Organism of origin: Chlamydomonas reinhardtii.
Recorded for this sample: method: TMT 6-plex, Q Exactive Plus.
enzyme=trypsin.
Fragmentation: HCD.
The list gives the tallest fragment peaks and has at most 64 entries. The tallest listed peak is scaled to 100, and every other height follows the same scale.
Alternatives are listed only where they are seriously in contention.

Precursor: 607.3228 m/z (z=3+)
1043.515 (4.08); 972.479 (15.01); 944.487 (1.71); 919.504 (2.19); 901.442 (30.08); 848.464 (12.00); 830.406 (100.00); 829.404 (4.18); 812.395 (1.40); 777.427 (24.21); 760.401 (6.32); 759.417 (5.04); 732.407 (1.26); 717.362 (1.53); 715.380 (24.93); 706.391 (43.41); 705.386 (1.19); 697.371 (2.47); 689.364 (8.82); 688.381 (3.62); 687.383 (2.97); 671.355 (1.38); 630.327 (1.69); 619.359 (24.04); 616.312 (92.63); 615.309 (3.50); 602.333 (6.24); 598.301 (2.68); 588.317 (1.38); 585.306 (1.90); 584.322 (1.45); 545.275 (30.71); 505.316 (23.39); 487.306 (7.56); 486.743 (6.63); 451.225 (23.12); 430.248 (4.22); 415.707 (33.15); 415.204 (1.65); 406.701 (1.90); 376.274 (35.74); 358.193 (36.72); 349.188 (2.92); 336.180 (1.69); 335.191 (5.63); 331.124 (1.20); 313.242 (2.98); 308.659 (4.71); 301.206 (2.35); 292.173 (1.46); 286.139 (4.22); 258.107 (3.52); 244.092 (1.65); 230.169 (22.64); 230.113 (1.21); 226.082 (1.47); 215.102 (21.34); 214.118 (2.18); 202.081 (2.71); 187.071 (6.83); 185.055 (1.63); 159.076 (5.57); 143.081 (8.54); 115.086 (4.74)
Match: (tmt)-AEDAVDAAAASNEK(tmt)
Estimated confidence: fairly high, 90%
Modified residues: a TMT 6/10/11-plex tag on the N-terminus and a TMT 6/10/11-plex tag on K14 | Formula: C70[13C]8H128N18[15N]2O29 | Error: +5.5 ppm | Matched intensity: 81% | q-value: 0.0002
Peak annotations: 115.086 [int AA-CO]; 143.081 [int AA]; 159.076 [int AS]; 187.071 [int DA]; 202.081 [int SN]; 214.118 [int AAA]; 215.102 [int VD]; 226.082 [int NE-H2O]; 230.113 [int AAS]; 230.169 [cleaved tag]; 244.092 [int NE]; 258.107 [int DAA]; 286.139 [int DAV]; 301.206 [b1]; 331.124 [int SNE]; 376.274 [y1]; 430.248 [b2]; 487.306 [y2-H2O]; 505.316 [y2]; 545.275 [b3]; 588.317 [a4]; 598.301 [b4-H2O]; 602.333 [y3-NH3]; 616.312 [b4]; 619.359 [y3]; 687.383 [a5]; 688.381 [y4-H2O]; 689.364 [y4-NH3]; 697.371 [b5-H2O]; 706.391 [y4]; 715.380 [b5]; 759.417 [y5-H2O]; 760.401 [y5-NH3]; 777.427 [y5]; 812.395 [b6-H2O]; 830.406 [b6]; 848.464 [y6]; 901.442 [b7]; 919.504 [y7]; 944.487 [a8]; 972.479 [b8]; 1043.515 [b9]